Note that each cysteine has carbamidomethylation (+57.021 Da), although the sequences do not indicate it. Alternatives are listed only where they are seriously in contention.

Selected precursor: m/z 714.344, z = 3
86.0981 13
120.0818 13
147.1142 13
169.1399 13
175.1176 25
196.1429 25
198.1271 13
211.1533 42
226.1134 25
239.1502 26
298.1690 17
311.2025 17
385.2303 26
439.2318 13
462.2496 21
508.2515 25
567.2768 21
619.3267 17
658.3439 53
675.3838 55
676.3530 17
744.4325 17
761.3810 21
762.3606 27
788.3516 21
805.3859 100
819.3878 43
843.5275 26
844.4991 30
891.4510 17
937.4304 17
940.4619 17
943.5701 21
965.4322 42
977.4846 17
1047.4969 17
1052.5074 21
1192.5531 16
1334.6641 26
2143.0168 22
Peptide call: RVEFSGECLNLGDRGFER
Posterior probability: 0.90
Modified residues: only the fixed ones
Intensity explained: 50%
Bond coverage: 8 of 17
Source protein: Beta-crystallin B1 (CRYBB1, P07318)
Position in protein: 74-91
Precursor neutral mass: 2140.010 Da
Order not fixed by the main ion series: R1-E3, F4-S5, L9-N10, L11-R14, G15-E17
Interpreted peaks: 86.0981 imm L/I, 120.0818 imm F, 175.1176 y1, 239.1502 b2-17, 385.2303 b3, 508.2515 y4, 619.3267 b5, 658.3439 b6-18, 676.3530 b6, 761.3810 y6-18, 762.3606 y6-17, 788.3516 b7-17, 805.3859 b7, 819.3878 y7-17, 937.4304 a8, 965.4322 b8, 1192.5531 b10

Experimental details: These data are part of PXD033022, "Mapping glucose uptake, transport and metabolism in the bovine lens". This one is from Bos taurus. Digestion enzyme: trypsin. Instrument | TripleTOF 5600.